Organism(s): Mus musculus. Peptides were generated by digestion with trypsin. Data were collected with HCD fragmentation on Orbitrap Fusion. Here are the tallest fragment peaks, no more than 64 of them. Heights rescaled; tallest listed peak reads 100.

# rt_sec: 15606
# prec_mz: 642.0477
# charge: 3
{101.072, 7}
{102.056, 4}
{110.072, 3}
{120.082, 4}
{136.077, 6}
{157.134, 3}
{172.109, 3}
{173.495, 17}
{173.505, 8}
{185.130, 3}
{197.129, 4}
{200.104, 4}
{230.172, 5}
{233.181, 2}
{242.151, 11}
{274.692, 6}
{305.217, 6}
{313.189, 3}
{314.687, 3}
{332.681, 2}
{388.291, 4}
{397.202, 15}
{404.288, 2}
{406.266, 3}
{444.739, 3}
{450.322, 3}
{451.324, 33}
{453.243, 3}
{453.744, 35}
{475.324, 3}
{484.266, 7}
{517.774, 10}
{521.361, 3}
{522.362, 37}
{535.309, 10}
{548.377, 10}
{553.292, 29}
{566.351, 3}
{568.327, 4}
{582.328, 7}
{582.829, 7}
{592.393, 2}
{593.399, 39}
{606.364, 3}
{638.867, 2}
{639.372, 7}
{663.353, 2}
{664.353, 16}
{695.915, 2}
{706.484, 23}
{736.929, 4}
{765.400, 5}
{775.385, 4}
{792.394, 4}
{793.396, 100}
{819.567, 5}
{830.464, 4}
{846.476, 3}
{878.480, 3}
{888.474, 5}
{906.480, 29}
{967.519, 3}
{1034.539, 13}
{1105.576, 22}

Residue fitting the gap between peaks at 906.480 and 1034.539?
Difference 128.059, in line with glutamine (Q) (residue mass 128.059).

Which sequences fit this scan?
1) [TMTpro]-TEEELQAILAAK[TMTpro] (0.99)

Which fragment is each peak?
imm Q 101.072; imm E 102.056; internal AI-28 157.134; internal QA-28 172.109; internal AI 185.130; internal QA 200.104; internal LQ 242.151; cleaved tag 305.217; internal LQA 313.189; b1 406.266; y1 451.324; y2 522.362; b2 535.309; y3 593.399; b3 664.353; y4 706.484; a4 765.400; b4-18 775.385; b4 793.396; y5 819.567; a5 878.480; b5-18 888.474; b5 906.480; b6 1034.539; b7 1105.576

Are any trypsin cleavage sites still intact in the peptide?
None present.

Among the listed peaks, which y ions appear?
y1, y2, y3, y4 and y5.

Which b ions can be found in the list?
b1, b2, b3, b4, b5, b6 and b7.

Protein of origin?
Suppressor of SWI4 1 homolog (Ppan, Q91YU8), residues 304 to 315.